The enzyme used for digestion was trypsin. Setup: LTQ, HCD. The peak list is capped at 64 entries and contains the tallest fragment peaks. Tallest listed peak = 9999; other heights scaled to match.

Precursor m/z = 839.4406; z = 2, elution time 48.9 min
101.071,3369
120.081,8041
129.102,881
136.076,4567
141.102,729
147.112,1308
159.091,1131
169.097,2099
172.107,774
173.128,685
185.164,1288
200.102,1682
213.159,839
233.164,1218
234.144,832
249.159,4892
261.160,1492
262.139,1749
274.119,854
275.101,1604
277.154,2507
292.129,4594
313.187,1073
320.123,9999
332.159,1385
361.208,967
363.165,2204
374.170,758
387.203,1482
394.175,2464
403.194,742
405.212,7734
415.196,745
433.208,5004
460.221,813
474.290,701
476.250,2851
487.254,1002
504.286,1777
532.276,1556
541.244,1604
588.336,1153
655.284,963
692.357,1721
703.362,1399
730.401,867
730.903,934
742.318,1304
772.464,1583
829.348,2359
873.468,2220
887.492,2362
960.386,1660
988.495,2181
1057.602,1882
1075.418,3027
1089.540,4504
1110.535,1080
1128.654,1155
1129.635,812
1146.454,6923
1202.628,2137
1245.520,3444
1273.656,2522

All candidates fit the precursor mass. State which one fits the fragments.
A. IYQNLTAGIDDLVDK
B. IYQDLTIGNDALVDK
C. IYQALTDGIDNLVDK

Option C: IYQALTDGIDNLVDK.

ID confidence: 0.99
Ion assignments: 101.071 -> imm. Q, 129.102 -> y1-H2O, 136.076 -> imm. Y, 147.112 -> y1, 249.159 -> a2, 262.139 -> y2, 277.154 -> b2, 313.187 -> QAL internal, 361.208 -> y3, 363.165 -> YQA internal, 387.203 -> b3-H2O, 405.212 -> b3, 474.290 -> y4, 476.250 -> b4, 588.336 -> y5, 692.357 -> y13-H2O++, 703.362 -> y6, 873.468 -> y8, 988.495 -> y9, 1089.540 -> y10, 1202.628 -> y11, 1273.656 -> y12